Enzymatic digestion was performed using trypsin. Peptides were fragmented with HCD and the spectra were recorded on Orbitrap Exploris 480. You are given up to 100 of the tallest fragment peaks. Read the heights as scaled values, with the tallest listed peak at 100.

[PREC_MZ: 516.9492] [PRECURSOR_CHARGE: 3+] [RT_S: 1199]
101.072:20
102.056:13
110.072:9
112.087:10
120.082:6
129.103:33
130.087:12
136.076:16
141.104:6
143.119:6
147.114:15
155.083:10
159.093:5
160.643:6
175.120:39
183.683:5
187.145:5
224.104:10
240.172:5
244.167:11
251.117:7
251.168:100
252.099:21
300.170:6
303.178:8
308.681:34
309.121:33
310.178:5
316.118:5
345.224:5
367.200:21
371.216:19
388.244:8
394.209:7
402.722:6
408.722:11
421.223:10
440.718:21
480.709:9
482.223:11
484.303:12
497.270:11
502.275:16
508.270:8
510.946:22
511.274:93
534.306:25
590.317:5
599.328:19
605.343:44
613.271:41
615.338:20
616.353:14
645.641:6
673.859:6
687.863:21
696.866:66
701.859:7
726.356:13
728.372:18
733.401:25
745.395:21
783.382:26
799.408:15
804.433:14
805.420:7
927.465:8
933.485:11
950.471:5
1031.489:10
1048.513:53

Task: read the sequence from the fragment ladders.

With m/z 516.9492 and charge 3+, the precursor has a neutral mass of 1547.826 Da.

y series, read from the C-terminus, starting from water plus a proton (19.018):
y1 175.120: +156.102 = R
y3 388.244: +213.124 = a gap, perhaps G + R, or N + V
y5 616.353: +228.109 = a gap, perhaps D + L/I, or E + V, or M + P
y6 745.395: +129.042 = E
Last y ion to whole peptide (MH+): 803.44 = unidentified residues

b series, reading in from the N-terminus, initial value a proton (1.007):
b(n) 421.223: +420.216 = unidentified residues
b(n) 534.306: +113.083 = L/I
b(n) 605.343: +71.037 = A
b(n) 733.401: +128.058 = Q
b(n) 804.433: +71.032 = A
b(n) 933.485: +129.052 = E
b(n) 1048.513: +115.028 = D

Joining the ladders at b 1048.513 and y 388.244: 113.08 = L/I

From these steps alone: <420.216>LAQAEDL<213.124>R. L = Leu or Ile.

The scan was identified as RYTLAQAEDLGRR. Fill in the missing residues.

RYT weighs 420.212, for the gap of 420.216.
GR weighs 213.123, for the gap of 213.124.
Peptide mass: 1547.817 Da (calculated).

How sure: 99%
Matched peaks:
251.17  y4^2
511.27  prec-NH3^3
696.87  y12^2
1048.51  b9
605.34  b5
175.12  y1
308.68  y5^2
534.31  b4
733.40  b6
510.95  prec-H2O^3
745.40  y6
687.86  b12^2
367.20  b6^2
101.07  immonium Q
615.34  y11^2
599.33  y5-NH3
371.22  y3-NH3
728.37  y6-NH3
136.08  immonium Y
799.41  y7-NH3
804.43  b7
616.35  y5
102.06  immonium E
484.30  y4-NH3
408.72  y7^2
933.49  b8
1031.49  b9-NH3
421.22  b3
112.09  immonium R-NH3
303.18  b5^2
927.47  y8-NH3
388.24  y3
508.27  y9^2
394.21  b7-NH3^2
300.17  y5-NH3^2
402.72  b7^2
316.12  internal-AED